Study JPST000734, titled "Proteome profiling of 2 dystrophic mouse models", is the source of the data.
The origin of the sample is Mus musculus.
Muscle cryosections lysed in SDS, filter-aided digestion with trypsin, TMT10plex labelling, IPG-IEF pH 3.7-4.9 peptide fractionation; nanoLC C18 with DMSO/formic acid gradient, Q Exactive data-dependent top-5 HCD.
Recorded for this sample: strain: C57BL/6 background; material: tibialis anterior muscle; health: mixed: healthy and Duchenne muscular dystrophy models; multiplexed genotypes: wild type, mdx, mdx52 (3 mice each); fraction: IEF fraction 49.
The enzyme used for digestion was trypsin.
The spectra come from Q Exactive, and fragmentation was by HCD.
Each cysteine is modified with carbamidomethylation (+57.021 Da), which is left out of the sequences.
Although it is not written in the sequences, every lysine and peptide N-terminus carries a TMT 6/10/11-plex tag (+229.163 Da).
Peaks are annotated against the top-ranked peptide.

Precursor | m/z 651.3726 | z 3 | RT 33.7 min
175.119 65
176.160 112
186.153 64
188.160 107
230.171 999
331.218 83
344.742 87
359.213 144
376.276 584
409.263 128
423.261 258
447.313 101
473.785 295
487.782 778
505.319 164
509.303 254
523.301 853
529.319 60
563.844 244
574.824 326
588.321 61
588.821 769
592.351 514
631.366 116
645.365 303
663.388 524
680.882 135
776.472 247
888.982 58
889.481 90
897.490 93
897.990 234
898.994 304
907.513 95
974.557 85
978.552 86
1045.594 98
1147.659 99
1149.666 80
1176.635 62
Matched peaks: y1 +K = 376.276 | y2 +E = 505.319 | y3 +S = 592.351 | y4 +A = 663.388 | y5 +L = 776.472 | y6 +M = 907.513 | y7 +A = 978.552 | b1 +E = 359.213 | b3 2+ +KE = 423.261 | b4 +E = 974.557 | b4 2+ = 487.782 | b5 +A = 1045.594 | b5 2+ = 523.301 | b6 +M = 1176.635 | b6 2+ = 588.821 | b7 2+ +L = 645.365 | b8 2+ +A = 680.882 | a1 = 331.218 | tag ion = 230.171
Top hit: EKEEAMLASEK
Chance of being right: 0.99
Not ruled out: none in contention
Mods: only the fixed ones
Precursor error: +2.8 ppm
From protein: Smoothelin-like protein 1 (Smtnl1, Q99LM3)
Protein positions: 128-138
Organism: Mus musculus
Order taken from the database: K2-E3